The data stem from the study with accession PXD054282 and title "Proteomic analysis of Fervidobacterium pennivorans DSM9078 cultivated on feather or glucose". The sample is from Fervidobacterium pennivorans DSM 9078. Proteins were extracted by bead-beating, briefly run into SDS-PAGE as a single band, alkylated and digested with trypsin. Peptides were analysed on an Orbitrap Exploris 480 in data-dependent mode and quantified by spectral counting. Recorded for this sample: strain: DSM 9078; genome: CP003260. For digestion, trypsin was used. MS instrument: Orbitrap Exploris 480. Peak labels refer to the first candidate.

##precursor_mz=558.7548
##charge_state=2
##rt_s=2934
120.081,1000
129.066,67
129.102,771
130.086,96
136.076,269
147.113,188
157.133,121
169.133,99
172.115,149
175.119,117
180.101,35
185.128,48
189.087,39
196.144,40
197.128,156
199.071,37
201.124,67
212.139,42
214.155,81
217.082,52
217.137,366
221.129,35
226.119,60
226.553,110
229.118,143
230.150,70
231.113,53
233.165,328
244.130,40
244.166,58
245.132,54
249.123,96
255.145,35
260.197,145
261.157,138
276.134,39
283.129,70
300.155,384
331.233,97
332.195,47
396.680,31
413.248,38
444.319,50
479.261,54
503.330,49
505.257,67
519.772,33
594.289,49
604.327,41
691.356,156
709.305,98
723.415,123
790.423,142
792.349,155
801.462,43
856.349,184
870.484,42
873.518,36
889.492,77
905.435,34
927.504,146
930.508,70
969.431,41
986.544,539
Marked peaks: 147.113 [y1 +K], 332.195 [y3 +AN], 479.261 [y4 +F], 594.289 [y5 +D], 709.305 [y6 +D], 969.431 [y8 +LM[+15.9949]], 261.157 [b2 +FL], 856.349 [b7], 129.102 [y1-H2O], 130.086 [y1-NH3], 244.130 [y2-NH3], 792.349 [y7-CH4SO], 905.435 [y8-CH4SO], 233.165 [a2], 120.081 [imm. F]
Matches:
- FLM[+15.9949]DDFANK [99%]
Modified residues: oxidation on M3 | Theoretical neutral mass: 1115.4957 Da | Error: -0.6 ppm | Explained intensity: 40% | Backbone bonds with an ion: 8 of 8 | Source protein: Chemotaxis signal transduction protein (Ferpe_1035, H9UCA0) | Protein positions: 81-89 | Organism: Fervidobacterium pennivorans | Measured neutral mass: 1115.495 Da | Order not fixed by the main ion series: none